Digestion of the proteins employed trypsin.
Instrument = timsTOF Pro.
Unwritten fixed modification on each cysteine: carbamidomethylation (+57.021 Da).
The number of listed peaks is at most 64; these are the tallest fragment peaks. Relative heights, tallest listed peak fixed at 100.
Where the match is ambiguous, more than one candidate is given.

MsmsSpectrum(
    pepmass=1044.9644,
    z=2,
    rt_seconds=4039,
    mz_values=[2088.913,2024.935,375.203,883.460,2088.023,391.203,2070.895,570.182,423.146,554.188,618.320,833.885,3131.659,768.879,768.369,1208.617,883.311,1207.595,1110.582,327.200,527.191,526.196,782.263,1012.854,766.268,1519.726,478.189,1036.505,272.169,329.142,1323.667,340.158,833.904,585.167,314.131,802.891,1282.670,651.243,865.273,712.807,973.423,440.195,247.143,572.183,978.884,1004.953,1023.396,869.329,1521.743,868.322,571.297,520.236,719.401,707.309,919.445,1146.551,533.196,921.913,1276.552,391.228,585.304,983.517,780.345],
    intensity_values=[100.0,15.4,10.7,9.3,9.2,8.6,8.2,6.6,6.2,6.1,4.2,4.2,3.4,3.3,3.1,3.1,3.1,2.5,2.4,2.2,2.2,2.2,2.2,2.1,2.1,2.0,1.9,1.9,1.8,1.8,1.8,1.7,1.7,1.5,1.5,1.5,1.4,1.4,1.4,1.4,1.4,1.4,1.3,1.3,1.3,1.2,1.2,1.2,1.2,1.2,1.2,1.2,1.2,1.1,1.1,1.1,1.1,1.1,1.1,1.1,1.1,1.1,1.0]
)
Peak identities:
391.203	y3 +PM(ox)K
618.320	y6 +AGV
1323.667	y12
768.369	y14^2 +PD
833.885	y15^2 +M
423.146	b4
554.188	b5 +M
651.243	b6 +P
766.268	b7 +D
327.200	y3-CH4SO
526.196	a5
2088.913	precursor
What it could be:
  SGYDMPDTYVENVAGVPM(ox)K [high]
  SGYDM(ox)PDTYVENVAGVPMK [very low]
The peaks do not settle the modification site.
Molecular formula: C90H137N21O32S2
Calculated monoisotopic mass: 2087.9180 Da
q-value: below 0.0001
Protein match: Zona pellucida sperm-binding protein 2-like (LOC109044961, A0A9R0ALT4)